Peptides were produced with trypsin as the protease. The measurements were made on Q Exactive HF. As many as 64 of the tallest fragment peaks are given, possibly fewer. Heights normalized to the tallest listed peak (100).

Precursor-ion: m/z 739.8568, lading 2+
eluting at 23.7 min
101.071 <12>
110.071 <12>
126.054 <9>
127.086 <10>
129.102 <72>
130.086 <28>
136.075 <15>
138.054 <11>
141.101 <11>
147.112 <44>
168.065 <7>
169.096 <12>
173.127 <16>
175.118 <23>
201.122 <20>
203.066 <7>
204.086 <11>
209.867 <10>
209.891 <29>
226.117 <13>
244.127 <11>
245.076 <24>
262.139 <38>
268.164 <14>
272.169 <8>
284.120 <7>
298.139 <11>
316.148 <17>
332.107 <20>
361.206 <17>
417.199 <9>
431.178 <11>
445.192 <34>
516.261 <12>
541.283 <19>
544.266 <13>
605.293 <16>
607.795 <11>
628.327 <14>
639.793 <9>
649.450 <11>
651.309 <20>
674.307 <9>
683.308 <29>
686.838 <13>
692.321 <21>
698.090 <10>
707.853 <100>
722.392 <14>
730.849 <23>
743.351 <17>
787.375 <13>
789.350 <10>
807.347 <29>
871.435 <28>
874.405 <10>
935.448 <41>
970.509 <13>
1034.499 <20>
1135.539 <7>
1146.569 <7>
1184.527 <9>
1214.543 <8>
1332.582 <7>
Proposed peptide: LSDEVKDSPM(ox)VDK
Match confidence: fair
Other possibilities: LSDEVKDSP(ox)MVDK (speculative)
Peak labels for the first candidate: 147.112 y1; 262.139 y2; 361.206 y3; 605.293 y5; 692.321 y6; 807.347 y7; 935.448 y8; 1034.499 y9; 639.793 y11++; 683.308 y12++; 201.122 b2; 316.148 b3; 445.192 b4; 544.266 b5; 787.375 b7; 874.405 b8; 1332.582 b12; 129.102 y1-H2O; 130.086 y1-NH3; 244.127 y2-H2O; 628.327 y6-CH4SO; 674.307 y6-H2O; 743.351 y7-CH4SO; 789.350 y7-H2O; 970.509 y9-CH4SO; 607.795 y11-CH4SO++; 651.309 y12-CH4SO++; 298.139 b3-H2O; 173.127 a2; 516.261 a5; 707.853 precursor-CH4SO++; 730.849 precursor-H2O++; 203.066 internal SD; 245.076 internal DE; 332.107 internal SDE